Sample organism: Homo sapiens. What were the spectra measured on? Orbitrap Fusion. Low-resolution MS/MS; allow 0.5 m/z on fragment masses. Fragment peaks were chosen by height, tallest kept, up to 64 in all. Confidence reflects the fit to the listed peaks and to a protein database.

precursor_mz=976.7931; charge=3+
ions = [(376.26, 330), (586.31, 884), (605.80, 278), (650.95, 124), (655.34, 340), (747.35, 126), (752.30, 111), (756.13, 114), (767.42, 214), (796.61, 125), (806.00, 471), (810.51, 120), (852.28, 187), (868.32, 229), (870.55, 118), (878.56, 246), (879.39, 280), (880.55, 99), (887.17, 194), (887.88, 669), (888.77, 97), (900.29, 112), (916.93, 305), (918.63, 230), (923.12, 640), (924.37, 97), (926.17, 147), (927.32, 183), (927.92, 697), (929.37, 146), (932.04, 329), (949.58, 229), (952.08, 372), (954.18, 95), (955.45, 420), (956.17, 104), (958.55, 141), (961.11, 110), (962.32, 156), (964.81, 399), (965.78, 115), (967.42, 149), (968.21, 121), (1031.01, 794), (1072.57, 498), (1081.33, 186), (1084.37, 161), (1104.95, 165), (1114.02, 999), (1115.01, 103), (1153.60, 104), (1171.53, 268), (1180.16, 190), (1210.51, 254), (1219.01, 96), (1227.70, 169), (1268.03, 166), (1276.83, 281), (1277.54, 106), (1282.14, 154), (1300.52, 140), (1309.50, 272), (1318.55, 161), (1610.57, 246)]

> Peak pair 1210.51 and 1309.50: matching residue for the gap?
Observed 98.99, residue mass 99.07, matched to valine (V).

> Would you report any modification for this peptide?
Yes. Present: a TMT 6/10/11-plex tag on the N-terminus, oxidation on M1, oxidation on M5, phosphorylation on T18 and a TMT 6/10/11-plex tag on K21.

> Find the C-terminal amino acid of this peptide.
K, lysine.

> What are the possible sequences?
[TMT6plex]-M[Oxidation]QEAM[Oxidation]TQEVSDVFSDTTT[Phospho]PIK[TMT6plex] (probable) / [TMT6plex]-M[Oxidation]QEAM[Oxidation]TQEVSDVFSDTT[Phospho]TPIK[TMT6plex] (outside chance)
Same sequence; the site is what is uncertain.

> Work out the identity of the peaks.
376.26  y1
586.31  y3
655.34  b9^2
747.35  b11-18^2
756.13  b11^2
767.42  y4
806.00  b12^2
810.51  y12^2
852.28  b5
868.32  y5
870.55  b13-18^2
879.39  b13^2
923.12  b14^2
1031.01  b16^2
1072.57  b17-18^2
1081.33  b7 or b17^2
1084.37  y7
1171.53  y8
1210.51  b8
1276.83  y20^2 or b20^2
1300.52  y9-18
1309.50  b9
1318.55  y9
1610.57  b12